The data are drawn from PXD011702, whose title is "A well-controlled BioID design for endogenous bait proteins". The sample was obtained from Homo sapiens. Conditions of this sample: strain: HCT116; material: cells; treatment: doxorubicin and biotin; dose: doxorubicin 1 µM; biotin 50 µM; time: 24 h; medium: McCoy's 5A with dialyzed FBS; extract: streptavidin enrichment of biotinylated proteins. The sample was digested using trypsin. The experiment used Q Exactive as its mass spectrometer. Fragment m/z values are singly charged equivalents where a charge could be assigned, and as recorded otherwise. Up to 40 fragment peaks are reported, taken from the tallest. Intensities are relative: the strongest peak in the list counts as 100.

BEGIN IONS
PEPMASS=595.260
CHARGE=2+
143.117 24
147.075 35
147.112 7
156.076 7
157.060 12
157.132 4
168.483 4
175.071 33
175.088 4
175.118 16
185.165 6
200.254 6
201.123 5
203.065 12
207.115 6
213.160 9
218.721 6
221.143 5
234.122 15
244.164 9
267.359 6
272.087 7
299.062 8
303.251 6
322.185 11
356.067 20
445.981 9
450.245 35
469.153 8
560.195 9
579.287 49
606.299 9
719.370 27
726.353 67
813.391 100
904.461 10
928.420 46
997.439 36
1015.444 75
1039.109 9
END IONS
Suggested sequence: SSSDSFEQFR - 99%
Modified residues: none | Formula: C50H72N14O20 | Calculated monoisotopic mass: 1188.5047 Da | Explained intensity: 68% | Backbone bonds with an ion: 8 of 9 | Protein match: Bromodomain-containing protein 4 (BRD4, O60885) | Location: 1219-1228 | Organism: Homo sapiens | Measured neutral mass: 1188.505 Da
Peak identities: 175.118: y1 +R | 322.185: y2 +F | 450.245: y3 +Q | 579.287: y4 +E | 726.353: y5 +F | 813.391: y6 +S | 928.420: y7 +D | 1015.444: y8 +S | 175.071: b2 +SS | 997.439: y8-H2O | 157.060: b2-H2O | 147.075: a2 | 203.065: SD internal